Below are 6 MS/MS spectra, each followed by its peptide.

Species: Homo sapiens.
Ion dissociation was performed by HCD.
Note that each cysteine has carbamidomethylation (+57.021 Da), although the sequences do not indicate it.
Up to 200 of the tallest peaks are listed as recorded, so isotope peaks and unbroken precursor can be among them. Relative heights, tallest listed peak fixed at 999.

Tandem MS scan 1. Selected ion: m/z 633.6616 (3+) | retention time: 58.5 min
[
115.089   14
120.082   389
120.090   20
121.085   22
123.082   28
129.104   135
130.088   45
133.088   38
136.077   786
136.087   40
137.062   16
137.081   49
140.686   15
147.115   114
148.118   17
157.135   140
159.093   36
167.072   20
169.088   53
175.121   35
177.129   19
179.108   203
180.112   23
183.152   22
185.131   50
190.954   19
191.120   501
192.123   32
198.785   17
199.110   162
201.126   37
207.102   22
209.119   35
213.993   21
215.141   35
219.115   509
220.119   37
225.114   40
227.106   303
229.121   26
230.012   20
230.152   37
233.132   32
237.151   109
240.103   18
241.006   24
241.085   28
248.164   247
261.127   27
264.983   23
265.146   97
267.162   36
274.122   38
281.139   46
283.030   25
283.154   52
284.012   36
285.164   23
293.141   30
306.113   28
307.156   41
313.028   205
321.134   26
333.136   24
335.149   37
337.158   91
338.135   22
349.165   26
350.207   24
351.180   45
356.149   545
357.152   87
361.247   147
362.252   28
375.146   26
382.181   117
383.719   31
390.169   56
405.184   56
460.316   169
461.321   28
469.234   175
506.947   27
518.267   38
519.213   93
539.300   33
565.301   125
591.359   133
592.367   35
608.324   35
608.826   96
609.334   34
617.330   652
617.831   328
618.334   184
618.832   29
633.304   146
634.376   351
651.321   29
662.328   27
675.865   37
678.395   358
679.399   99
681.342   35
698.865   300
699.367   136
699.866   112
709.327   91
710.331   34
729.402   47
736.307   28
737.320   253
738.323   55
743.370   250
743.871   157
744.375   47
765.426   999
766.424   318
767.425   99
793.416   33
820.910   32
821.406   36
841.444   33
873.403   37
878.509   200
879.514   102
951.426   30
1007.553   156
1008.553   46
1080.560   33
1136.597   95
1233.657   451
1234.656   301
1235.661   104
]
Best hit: (ac)-NKAFYPEEISSMVLTK (prob. 0.95)
Mods: acetylation on the N-terminus
Cleavages seen: 12 of 15
Protein: Heat shock 70 kDa protein 1-like (HSPA1L, P34931)
Species: Homo sapiens
Measured neutral mass: 1897.963 Da
Fragment ions:
120.082 → imm(F)
121.085 → imm(F) M+1
129.104 → y1-18
130.088 → y1-17
136.077 → imm(Y)
137.081 → imm(Y) M+1
147.115 → y1
148.118 → y1 M+1
191.120 → AF-28 internal
192.123 → AF-28 internal M+1
199.110 → PE-28 internal
201.126 → IS internal
215.141 → LT internal
219.115 → AF internal
220.119 → AF internal M+1
227.106 → PE internal
230.152 → y2-18
233.132 → YP-28 internal
248.164 → y2
261.127 → YP internal
306.113 → SSM internal
356.149 → PEE internal
357.152 → PEE internal M+1
361.247 → y3
362.252 → y3 M+1
382.181 → AFY internal
390.169 → YPE internal
405.184 → SSMV internal
460.316 → y4
461.321 → y4 M+1
469.234 → PEEI internal
519.213 → YPEE internal
591.359 → y5
592.367 → y5 M+1
608.324 → y11-18^2
617.330 → y11^2
617.831 → y11^2 M+1
618.334 → y11^2 M+2
618.832 → y11^2 M+3
678.395 → y6
679.399 → y6 M+1
698.865 → y12^2
699.367 → y12^2 M+1
699.866 → y12^2 M+2
765.426 → y7
766.424 → y7 M+1
767.425 → y7 M+2
878.509 → y8
879.514 → y8 M+1
1007.553 → y9
1008.553 → y9 M+1
1136.597 → y10
1233.657 → y11
1234.656 → y11 M+1
1235.661 → y11 M+2

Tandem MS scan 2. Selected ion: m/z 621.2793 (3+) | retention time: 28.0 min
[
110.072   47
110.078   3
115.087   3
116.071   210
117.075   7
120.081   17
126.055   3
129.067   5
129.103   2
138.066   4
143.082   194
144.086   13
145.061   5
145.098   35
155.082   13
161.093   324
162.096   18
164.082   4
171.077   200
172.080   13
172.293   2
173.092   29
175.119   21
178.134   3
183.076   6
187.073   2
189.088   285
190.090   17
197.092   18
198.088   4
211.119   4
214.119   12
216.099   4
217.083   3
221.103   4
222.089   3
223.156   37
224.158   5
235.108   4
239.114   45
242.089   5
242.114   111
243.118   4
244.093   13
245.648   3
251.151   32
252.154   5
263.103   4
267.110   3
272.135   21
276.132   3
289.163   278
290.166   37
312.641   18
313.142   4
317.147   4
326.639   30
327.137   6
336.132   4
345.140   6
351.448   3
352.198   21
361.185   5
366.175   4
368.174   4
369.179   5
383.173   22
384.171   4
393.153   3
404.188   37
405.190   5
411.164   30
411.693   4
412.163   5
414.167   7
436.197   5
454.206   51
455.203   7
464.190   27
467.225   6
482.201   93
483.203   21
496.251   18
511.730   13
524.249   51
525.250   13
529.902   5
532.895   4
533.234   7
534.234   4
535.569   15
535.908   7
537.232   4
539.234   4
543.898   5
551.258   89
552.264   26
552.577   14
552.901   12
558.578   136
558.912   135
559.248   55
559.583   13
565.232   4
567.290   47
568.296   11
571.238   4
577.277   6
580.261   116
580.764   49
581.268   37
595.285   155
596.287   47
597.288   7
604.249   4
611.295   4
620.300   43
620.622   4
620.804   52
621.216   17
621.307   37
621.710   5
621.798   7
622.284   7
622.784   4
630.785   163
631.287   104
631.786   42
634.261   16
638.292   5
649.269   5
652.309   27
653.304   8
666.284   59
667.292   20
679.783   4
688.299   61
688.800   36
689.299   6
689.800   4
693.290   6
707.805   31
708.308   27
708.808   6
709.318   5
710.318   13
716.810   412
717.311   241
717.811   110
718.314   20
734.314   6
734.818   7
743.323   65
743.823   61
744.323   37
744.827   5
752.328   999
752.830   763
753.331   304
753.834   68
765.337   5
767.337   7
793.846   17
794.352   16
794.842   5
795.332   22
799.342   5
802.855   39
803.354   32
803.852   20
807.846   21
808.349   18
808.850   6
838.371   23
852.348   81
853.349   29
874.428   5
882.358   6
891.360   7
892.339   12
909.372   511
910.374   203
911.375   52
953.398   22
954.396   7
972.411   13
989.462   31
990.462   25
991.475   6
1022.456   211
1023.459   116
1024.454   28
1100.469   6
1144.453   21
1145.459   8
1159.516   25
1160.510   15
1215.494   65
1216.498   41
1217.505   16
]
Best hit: (ac)-KSTAGDTHLGGEDFDNR (prob. 0.85)
Mods: acetylation on the N-terminus
Cleavages seen: 15 of 16
Measured neutral mass: 1860.816 Da
Fragment ions:
110.072 → imm(H)
120.081 → imm(F)
129.067 → AG internal
145.098 → TA-28 internal
155.082 → TA-18 internal
161.093 → ST-28 internal
162.096 → ST-28 internal M+1
171.077 → ST-18 internal
172.080 → ST-18 internal M+1
173.092 → TA internal
175.119 → y1
187.073 → GE internal
189.088 → ST internal
190.090 → ST internal M+1
211.119 → TH-28 internal
217.083 → DT internal
221.103 → TH-18 internal
223.156 → HL-28 internal
224.158 → HL-28 internal M+1
235.108 → DF-28 internal
239.114 → TH internal
244.093 → AGD internal
251.151 → HL internal
252.154 → HL internal M+1
263.103 → DF internal
272.135 → y2-17
276.132 → y4^2
289.163 → y2
290.166 → y2 M+1
317.147 → STAG internal
345.140 → TAGD internal
352.198 → THL internal
404.188 → y3
405.190 → y3 M+1
411.164 → GDTH internal
411.693 → b8-18^2
412.163 → GDTH internal M+1
467.225 → DTHL internal
511.730 → y9^2
535.569 → y15^3
535.908 → y15^3 M+1
551.258 → y4
552.264 → y4 M+1
580.261 → y10^2
580.764 → y10^2 M+1
581.268 → y10^2 M+2
630.785 → y11^2
631.287 → y11^2 M+1
631.786 → y11^2 M+2
666.284 → y5
667.292 → y5 M+1
679.783 → y12-17^2
688.299 → y12^2
688.800 → y12^2 M+1
689.299 → y12^2 M+2
689.800 → y12^2 M+3
707.805 → y13-18^2
708.308 → y13-18^2 M+1
708.808 → y13-18^2 M+2
716.810 → y13^2
717.311 → y13^2 M+1
717.811 → y13^2 M+2
718.314 → y13^2 M+3
743.323 → y14-18^2
743.823 → y14-18^2 M+1
744.323 → y14-18^2 M+2
744.827 → y14-18^2 M+3
752.328 → y14^2
752.830 → y14^2 M+1
753.331 → y14^2 M+2
753.834 → y14^2 M+3
793.846 → y15-18^2
794.352 → y15-18^2 M+1
795.332 → y6
802.855 → y15^2
803.354 → y15^2 M+1
803.852 → y15^2 M+2
852.348 → y7
853.349 → y7 M+1
891.360 → y8-18
892.339 → y8-17
909.372 → y8
910.374 → y8 M+1
911.375 → y8 M+2
1022.456 → y9
1023.459 → y9 M+1
1024.454 → y9 M+2
1159.516 → y10
1160.510 → y10 M+1

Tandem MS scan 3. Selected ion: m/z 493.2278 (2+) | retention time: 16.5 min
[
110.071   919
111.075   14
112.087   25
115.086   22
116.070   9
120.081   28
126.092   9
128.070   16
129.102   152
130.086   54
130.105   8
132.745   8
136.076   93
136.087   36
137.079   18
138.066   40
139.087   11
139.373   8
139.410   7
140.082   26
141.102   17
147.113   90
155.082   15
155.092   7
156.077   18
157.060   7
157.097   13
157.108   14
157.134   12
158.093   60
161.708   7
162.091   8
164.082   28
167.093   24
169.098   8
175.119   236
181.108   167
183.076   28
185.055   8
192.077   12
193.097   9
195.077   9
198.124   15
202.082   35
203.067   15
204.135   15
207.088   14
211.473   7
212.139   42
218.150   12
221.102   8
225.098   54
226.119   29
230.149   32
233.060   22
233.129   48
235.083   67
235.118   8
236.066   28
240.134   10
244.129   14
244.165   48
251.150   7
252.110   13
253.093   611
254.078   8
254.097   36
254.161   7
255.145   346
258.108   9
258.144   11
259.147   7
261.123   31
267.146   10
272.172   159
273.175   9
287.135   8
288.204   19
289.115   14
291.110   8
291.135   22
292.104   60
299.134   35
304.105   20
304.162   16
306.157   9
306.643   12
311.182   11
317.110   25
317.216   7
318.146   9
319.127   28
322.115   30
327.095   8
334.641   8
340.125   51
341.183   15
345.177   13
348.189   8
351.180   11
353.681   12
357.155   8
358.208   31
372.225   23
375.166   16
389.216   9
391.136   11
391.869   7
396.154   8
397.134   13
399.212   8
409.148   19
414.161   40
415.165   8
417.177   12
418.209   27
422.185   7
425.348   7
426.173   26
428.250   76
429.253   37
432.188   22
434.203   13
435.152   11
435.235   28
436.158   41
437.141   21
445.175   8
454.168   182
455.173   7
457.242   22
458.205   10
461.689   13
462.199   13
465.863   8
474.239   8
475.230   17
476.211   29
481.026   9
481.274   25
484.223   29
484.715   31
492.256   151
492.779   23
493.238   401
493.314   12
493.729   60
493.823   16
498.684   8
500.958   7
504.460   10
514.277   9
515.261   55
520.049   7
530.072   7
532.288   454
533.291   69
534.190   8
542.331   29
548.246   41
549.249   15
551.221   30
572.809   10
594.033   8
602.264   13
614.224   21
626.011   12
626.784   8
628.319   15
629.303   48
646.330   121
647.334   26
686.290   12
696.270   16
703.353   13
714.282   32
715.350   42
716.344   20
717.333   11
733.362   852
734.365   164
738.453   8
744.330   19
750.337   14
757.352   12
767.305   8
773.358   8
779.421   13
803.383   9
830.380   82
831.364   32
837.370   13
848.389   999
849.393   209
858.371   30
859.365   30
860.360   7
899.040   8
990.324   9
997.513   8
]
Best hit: HDSNPYPR (prob. 0.99)
Mods: none
Cleavages seen: 7 of 7
Protein: Collagen alpha-1(XVIII) chain (COL18A1, P39060)
Species: Homo sapiens
Measured neutral mass: 984.441 Da
Fragment ions:
110.071 → imm(H)
111.075 → imm(H) M+1
112.087 → imm(R-17)
136.076 → imm(Y)
137.079 → imm(Y) M+1
157.108 → y1-18
158.093 → y1-17
175.119 → y1
185.055 → DS-18 internal
202.082 → SN internal
203.067 → DS internal
225.098 → a2
233.129 → PY-28 internal
235.083 → b2-18
253.093 → b2
254.097 → b2 M+1
254.161 → y2-18
255.145 → y2-17
261.123 → PY internal
272.172 → y2
273.175 → y2 M+1
299.134 → SNP internal
317.110 → DSN internal
322.115 → b3-18
340.125 → b3
375.166 → NPY internal
414.161 → DSNP internal
415.165 → DSNP internal M+1
418.209 → y3-17
426.173 → a4
435.235 → y3
436.158 → b4-18
437.141 → b4-17
454.168 → b4
455.173 → b4 M+1
462.199 → SNPY internal
484.223 → p-18^2
484.715 → p-17^2
514.277 → y4-18
515.261 → y4-17
532.288 → y4
533.291 → y4 M+1
534.190 → b5-17
551.221 → b5
629.303 → y5-17
646.330 → y5
647.334 → y5 M+1
686.290 → a6
696.270 → b6-18
714.282 → b6
715.350 → y6-18
733.362 → y6
734.365 → y6 M+1
830.380 → y7-18
831.364 → y7-17
848.389 → y7
849.393 → y7 M+1

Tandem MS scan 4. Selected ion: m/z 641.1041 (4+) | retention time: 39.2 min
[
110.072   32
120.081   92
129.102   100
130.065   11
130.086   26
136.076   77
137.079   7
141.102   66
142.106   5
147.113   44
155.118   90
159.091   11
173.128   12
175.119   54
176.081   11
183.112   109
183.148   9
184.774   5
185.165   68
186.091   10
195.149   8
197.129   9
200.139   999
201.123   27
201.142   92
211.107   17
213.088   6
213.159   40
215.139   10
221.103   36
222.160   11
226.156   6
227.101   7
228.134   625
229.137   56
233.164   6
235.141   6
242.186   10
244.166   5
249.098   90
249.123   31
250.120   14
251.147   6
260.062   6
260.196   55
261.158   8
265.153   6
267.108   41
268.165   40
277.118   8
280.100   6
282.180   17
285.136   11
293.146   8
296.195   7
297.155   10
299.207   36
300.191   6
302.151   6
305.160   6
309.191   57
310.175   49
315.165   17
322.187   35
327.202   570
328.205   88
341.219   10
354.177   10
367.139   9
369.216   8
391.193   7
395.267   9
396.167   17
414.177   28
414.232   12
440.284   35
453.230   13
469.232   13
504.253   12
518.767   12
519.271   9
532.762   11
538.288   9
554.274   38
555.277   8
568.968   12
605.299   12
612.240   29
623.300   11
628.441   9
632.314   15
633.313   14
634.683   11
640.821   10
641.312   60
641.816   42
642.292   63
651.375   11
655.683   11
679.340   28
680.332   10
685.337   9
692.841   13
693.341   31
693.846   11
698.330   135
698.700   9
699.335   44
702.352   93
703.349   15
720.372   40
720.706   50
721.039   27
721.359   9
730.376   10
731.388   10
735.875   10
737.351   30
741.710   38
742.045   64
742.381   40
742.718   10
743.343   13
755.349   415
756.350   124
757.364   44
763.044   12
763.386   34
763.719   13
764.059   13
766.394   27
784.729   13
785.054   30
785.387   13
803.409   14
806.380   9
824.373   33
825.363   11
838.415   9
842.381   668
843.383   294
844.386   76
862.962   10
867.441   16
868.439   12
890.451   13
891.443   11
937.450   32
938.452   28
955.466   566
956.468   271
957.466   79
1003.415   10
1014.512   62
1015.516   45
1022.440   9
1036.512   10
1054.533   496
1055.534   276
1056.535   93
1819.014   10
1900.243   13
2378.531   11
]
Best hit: (ac)-PIDVRRPLYKNIVLSGGSTMFR (prob. 0.90)
Mods: acetylation on the N-terminus
Cleavages seen: 9 of 21
Protein: Actin-related protein 3 (ACTR3, P61158)
Species: Homo sapiens
Measured neutral mass: 2560.387 Da
Fragment ions:
120.081 → imm(F)
136.076 → imm(Y)
137.079 → imm(Y) M+1
175.119 → y1
235.141 → b2-18
282.180 → VLS-18 internal
300.191 → VLS internal
305.160 → y2-17
315.165 → LSGG internal
322.187 → y2
327.202 → NIV internal
328.205 → NIV internal M+1
440.284 → NIVL internal
453.230 → y3
469.232 → y9-18^2
518.767 → y10-18^2
519.271 → y10-18^2 M+1
554.274 → y4
555.277 → y4 M+1
623.300 → y5-18
698.330 → y6
699.335 → y6 M+1
755.349 → y7
756.350 → y7 M+1
824.373 → y8-18
825.363 → y8-17
842.381 → y8
843.383 → y8 M+1
844.386 → y8 M+2
937.450 → y9-18
938.452 → y9-18 M+1
955.466 → y9
956.468 → y9 M+1
957.466 → y9 M+2
1054.533 → y10
1055.534 → y10 M+1
1056.535 → y10 M+2

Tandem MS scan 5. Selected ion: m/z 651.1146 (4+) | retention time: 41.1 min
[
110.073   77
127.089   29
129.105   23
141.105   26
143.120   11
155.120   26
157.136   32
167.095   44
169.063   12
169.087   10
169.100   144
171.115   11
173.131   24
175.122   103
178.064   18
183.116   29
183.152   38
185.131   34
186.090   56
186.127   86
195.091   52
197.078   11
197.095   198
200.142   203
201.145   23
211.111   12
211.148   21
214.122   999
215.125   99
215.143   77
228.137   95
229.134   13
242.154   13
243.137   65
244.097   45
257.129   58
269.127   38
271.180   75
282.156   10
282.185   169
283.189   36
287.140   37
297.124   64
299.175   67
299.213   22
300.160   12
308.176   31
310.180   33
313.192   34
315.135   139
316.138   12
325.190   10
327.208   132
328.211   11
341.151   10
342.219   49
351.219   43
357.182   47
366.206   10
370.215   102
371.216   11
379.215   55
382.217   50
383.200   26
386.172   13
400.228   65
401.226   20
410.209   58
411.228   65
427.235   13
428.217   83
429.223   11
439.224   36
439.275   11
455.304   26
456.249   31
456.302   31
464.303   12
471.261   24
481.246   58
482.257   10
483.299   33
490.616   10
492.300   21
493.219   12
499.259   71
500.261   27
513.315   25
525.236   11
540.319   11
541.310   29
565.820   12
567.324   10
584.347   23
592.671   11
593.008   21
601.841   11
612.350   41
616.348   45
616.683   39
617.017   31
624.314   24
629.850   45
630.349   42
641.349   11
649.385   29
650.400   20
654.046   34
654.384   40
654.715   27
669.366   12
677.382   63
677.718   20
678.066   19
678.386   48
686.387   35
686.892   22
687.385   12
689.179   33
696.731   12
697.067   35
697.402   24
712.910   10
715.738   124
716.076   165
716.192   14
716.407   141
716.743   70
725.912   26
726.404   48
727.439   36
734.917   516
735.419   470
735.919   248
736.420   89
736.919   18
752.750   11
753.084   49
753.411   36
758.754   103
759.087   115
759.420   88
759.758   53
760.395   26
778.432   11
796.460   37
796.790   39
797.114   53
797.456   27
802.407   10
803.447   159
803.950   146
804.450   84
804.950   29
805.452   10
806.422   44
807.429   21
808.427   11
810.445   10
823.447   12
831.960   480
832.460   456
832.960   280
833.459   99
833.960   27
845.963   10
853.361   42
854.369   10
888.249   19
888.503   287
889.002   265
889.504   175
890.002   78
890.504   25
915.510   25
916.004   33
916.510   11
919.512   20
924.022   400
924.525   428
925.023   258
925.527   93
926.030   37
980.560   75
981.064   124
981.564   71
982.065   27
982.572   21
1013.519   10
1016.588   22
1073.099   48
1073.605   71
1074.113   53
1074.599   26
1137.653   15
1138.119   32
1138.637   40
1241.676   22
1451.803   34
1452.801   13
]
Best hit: VNIEGGAIALGHPLGASGCRILVTLL (prob. 0.90)
Mods: only the fixed ones
Cleavages seen: 9 of 25
Protein: Acetyl-CoA acetyltransferase, cytosolic (ACAT2, Q9BWD1)
Species: Homo sapiens
Measured neutral mass: 2600.429 Da
Fragment ions:
110.073 → imm(H)
186.127 → a2
197.095 → b2-17
214.122 → b2
215.125 → b2 M+1
299.213 → a3
310.180 → b3-17
327.208 → b3
328.211 → b3 M+1
439.224 → b4-17
456.249 → b4
593.008 → y17^3
601.841 → y11^2
678.066 → y20^3
697.067 → y21^3
697.402 → y21^3 M+1
752.750 → b23^3
823.447 → y16-18^2
915.510 → y18-18^2
916.004 → y18-17^2
916.510 → y18-17^2 M+1
981.064 → y19^2
981.564 → y19^2 M+1
982.065 → y19^2 M+2
982.572 → y19^2 M+3
1013.519 → b21-18^2
1016.588 → y20^2
1073.605 → y22^2
1074.113 → y22^2 M+1
1138.119 → y23^2
1241.676 → y12-18

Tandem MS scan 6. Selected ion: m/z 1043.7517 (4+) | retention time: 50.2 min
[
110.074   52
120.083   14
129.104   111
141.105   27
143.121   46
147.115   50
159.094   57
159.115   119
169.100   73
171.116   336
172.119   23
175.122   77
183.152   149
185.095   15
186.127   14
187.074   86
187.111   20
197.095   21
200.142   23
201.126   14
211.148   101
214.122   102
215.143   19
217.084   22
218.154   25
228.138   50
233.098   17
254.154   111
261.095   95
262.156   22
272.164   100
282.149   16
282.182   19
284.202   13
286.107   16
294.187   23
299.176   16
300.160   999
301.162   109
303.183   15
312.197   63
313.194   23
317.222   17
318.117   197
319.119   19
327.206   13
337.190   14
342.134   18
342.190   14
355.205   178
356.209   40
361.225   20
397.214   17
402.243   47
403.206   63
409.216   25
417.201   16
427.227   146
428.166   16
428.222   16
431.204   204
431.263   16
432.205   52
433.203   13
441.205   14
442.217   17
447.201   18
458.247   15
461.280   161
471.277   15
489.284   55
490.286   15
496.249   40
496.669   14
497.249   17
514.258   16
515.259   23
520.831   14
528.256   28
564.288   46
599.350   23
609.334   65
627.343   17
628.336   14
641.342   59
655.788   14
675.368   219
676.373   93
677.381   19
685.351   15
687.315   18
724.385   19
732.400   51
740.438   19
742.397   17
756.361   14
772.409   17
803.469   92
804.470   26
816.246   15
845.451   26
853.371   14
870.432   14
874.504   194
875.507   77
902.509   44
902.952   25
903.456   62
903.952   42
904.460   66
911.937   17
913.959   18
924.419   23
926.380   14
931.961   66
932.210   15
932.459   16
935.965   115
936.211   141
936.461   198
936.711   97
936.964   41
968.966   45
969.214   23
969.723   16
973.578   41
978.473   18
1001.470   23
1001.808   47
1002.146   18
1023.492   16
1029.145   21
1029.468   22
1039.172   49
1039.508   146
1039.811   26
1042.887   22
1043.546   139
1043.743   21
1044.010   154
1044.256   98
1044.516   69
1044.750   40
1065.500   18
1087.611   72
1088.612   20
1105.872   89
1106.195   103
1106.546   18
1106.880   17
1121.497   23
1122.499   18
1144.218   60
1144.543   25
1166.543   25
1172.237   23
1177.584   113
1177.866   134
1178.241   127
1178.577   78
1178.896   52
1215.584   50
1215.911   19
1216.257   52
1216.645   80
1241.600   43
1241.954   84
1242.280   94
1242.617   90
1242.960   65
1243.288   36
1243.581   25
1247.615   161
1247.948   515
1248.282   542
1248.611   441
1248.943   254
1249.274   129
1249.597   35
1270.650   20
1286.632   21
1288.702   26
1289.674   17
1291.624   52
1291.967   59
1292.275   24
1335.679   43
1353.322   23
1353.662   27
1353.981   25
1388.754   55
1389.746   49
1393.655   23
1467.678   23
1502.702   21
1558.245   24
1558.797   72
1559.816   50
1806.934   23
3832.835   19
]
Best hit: IGEMPLTDSILCDGLTDAFHNCHMGITAENVAKKWQV (prob. 0.90)
Mods: only the fixed ones
Cleavages seen: 12 of 36
Protein: Acetyl-CoA acetyltransferase, cytosolic (ACAT2, Q9BWD1)
Species: Homo sapiens
Measured neutral mass: 4170.978 Da
Fragment ions:
110.074 → imm(H)
120.083 → imm(F)
143.121 → a2
159.094 → imm(W)
171.116 → b2
172.119 → b2 M+1
228.138 → y2-18
272.164 → a3
282.149 → b3-18
294.187 → PLT-18 internal
300.160 → b3
301.162 → b3 M+1
312.197 → PLT internal
318.117 → GEM internal
319.119 → GEM internal M+1
342.190 → MPL internal
403.206 → a4
417.201 → LTDS internal
427.227 → PLTD internal
431.204 → b4
432.205 → b4 M+1
514.258 → PLTDS internal
528.256 → b5
627.343 → PLTDSI internal
641.342 → b6
724.385 → b7-18
742.397 → b7
936.461 → y16^2
936.964 → y16^2 M+1
968.966 → y34^4
969.214 → y34^4 M+1
1001.470 → y26^3
1001.808 → y26^3 M+1
1002.146 → y26^3 M+2
1039.172 → y27^3
1039.508 → p-17^4
1105.872 → y29^3
1144.218 → y30^3
1144.543 → y30^3 M+1
1215.584 → y32^3
1215.911 → y32^3 M+1
1247.615 → b34^3
1247.948 → y33^3
1248.282 → y33^3 M+1
1248.611 → y33^3 M+2
1248.943 → y33^3 M+3
1291.624 → y34^3
1291.967 → y34^3 M+1
1335.679 → y23^2
1502.702 → b14
1558.245 → y27^2